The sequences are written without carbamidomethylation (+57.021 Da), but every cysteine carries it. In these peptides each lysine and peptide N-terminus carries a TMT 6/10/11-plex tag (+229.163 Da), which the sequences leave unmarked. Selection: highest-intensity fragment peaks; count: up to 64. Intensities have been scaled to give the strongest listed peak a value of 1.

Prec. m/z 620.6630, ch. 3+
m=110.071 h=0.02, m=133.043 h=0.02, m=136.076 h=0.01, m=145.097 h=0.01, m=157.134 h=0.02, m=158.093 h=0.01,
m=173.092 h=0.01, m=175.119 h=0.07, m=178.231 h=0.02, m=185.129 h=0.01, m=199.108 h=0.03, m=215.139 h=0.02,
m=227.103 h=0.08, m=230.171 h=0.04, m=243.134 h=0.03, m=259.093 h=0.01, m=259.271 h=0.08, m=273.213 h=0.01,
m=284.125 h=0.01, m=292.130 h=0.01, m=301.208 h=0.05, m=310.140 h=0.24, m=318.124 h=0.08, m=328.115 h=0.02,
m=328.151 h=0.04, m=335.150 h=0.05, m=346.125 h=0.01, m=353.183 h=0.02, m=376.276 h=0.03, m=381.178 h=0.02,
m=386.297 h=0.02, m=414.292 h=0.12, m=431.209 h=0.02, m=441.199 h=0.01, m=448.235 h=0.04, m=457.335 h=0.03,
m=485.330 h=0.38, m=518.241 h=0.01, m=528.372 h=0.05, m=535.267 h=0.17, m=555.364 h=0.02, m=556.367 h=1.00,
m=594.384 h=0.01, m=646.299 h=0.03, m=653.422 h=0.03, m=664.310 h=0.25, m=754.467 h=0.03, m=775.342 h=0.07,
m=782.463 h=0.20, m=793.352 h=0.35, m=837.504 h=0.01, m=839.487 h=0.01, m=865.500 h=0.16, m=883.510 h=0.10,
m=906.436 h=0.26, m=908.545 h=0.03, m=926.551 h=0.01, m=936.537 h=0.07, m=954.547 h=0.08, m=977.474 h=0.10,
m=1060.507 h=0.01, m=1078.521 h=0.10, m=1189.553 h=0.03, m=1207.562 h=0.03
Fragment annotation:
m/z 175.119: y_1+
m/z 335.150: y_2+
m/z 448.235: y_3+
m/z 535.267: y_4+
m/z 664.310: y_5+
m/z 793.352: y_6+
m/z 906.436: y_7+
m/z 977.474: y_8+
m/z 1078.521: y_9+
m/z 1207.562: y_10+
m/z 301.208: b_1+
m/z 414.292: b_2+
m/z 485.330: b_3+
m/z 556.367: b_4+
m/z 653.422: b_5+
m/z 782.463: b_6+
m/z 883.510: b_7+
m/z 954.547: b_8+
m/z 158.093: y_1-NH3+
m/z 318.124: y_2-NH3+
m/z 431.209: y_3-NH3+
m/z 518.241: y_4-NH3+
m/z 646.299: y_5-H2O+
m/z 775.342: y_6-H2O+
m/z 1060.507: y_9-H2O+
m/z 1189.553: y_10-H2O+
m/z 865.500: b_7-H2O+
m/z 936.537: b_8-H2O+
m/z 273.213: a_1+
m/z 386.297: a_2+
m/z 457.335: a_3+
m/z 528.372: a_4+
m/z 754.467: a_6+
m/z 926.551: a_8+
m/z 145.097: int(TA-CO)
m/z 157.134: int(LA-CO)
m/z 173.092: int(TA)
m/z 185.129: int(LA)
m/z 199.108: int(PE-CO)
m/z 215.139: int(LE-CO)
m/z 227.103: int(PE)
m/z 243.134: int(LE)
m/z 259.093: int(EE)
m/z 310.140: int(PET-H2O)
m/z 328.115: int(EES-H2O)
m/z 328.151: int(PET)
m/z 346.125: int(EES)
m/z 133.043: imm C(cam)
m/z 230.171: cleaved tag
Proposed peptide: ALAAPETALEESLCR
Estimated confidence: very high, 99%
PTMs: only the fixed ones | Molecular formula: C76[13C]4H135N20[15N]O27S | Monoisotopic mass: 1858.9662 Da | Mass error: +0.5 ppm | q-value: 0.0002 | Source protein: Surfactin synthase subunit 2 (srfAB, Q04747) | Taxon: Bacillus subtilis | Precursor neutral mass: 1858.967 Da | Order not fixed by the main ion series: none

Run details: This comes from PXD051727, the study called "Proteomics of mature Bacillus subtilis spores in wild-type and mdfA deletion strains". Biological source: Bacillus subtilis PY79. Recorded for this sample: strain: PY79; material: mature spores; extract: high pH reversed-phase peptide fraction; fraction: 2. Peptides were generated by digestion with trypsin. The data come from Orbitrap Fusion.